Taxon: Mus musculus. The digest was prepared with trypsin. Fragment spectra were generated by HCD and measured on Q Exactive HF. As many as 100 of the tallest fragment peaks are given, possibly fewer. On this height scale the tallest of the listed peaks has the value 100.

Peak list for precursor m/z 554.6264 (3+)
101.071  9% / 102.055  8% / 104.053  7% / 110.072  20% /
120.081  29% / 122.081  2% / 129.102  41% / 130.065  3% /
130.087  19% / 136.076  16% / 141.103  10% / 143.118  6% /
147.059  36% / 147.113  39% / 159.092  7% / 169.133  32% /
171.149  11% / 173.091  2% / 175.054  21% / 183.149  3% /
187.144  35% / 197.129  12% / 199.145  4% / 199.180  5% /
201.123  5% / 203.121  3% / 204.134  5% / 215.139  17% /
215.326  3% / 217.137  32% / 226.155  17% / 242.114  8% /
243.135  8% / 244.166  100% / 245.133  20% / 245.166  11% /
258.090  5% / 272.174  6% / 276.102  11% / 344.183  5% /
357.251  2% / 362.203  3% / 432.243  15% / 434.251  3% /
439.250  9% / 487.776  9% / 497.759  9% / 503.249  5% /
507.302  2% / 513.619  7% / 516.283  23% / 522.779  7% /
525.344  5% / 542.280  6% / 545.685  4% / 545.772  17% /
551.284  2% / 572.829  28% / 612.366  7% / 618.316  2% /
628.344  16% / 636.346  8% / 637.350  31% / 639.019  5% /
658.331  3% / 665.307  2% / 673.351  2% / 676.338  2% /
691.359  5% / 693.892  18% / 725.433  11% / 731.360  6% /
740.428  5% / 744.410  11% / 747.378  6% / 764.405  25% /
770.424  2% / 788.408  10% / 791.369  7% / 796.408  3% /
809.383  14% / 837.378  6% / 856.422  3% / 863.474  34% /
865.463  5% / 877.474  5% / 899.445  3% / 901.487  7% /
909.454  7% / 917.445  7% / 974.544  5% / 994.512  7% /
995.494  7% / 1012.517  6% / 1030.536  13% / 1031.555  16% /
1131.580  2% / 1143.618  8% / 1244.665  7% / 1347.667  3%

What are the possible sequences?
ACTLELGPHQSPALPK - high, 99%

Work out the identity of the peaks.
mz,ion
101.071,imm(Q)
102.055,imm(E)
110.072,imm(H)
129.102,y1-H2O
130.087,y1-NH3
147.059,a2
147.113,y1
175.054,b2
226.155,y2-H2O
244.166,y2
258.090,b3-H2O
276.102,b3
344.183,int TLE
357.251,y3
362.203,y7-NH3(2+)
439.250,y8(2+)
487.776,y9(2+)
516.283,y10(2+)
525.344,y5
572.829,y11(2+)
612.366,y6
628.344,y12-H2O(2+)
637.350,y12(2+)
693.892,y13(2+)
740.428,y7
744.410,y14(2+)
974.544,y9
1031.555,y10

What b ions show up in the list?
b2 and b3.

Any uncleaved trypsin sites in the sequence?
None.

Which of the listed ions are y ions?
y1, y2, y3, y5, y6, y7, y8, y9, y10, y11, y12, y13 and y14.

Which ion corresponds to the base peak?
You are looking at y2 at m/z 244.166, which corresponds to the last 2 residues (PK), charge 1+.